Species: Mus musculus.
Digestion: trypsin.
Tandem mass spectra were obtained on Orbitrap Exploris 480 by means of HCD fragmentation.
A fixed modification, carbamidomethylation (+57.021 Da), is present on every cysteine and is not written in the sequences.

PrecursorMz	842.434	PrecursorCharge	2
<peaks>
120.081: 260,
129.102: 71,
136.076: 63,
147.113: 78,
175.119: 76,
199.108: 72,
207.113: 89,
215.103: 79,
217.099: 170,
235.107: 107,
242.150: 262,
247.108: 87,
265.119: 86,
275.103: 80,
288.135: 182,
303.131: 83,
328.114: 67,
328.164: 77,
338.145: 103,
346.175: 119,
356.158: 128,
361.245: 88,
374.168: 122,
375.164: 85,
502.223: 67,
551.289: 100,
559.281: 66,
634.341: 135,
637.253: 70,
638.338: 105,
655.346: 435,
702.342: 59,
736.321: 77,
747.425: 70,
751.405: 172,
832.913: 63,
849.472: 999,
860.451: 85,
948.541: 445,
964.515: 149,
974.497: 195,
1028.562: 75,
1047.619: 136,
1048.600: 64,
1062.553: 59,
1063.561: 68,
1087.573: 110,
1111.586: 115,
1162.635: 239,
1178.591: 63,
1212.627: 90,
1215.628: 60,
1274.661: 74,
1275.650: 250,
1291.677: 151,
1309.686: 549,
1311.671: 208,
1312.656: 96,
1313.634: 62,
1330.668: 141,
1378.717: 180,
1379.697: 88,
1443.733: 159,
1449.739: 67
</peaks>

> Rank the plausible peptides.
FSASEDVVPEYVTLK (strong, 90%)

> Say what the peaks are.
147.113 -> y1, 361.245 -> y3, 849.472 -> y7, 948.541 -> y8, 1047.619 -> y9, 1162.635 -> y10, 1291.677 -> y11, 1378.717 -> y12, 1449.739 -> y13, 235.107 -> b2, 637.253 -> b6, 736.321 -> b7, 129.102 -> y1-H2O, 1274.661 -> y11-NH3, 217.099 -> b2-H2O, 288.135 -> b3-H2O, 375.164 -> b4-H2O, 207.113 -> a2, 120.081 -> immonium F, 136.076 -> immonium Y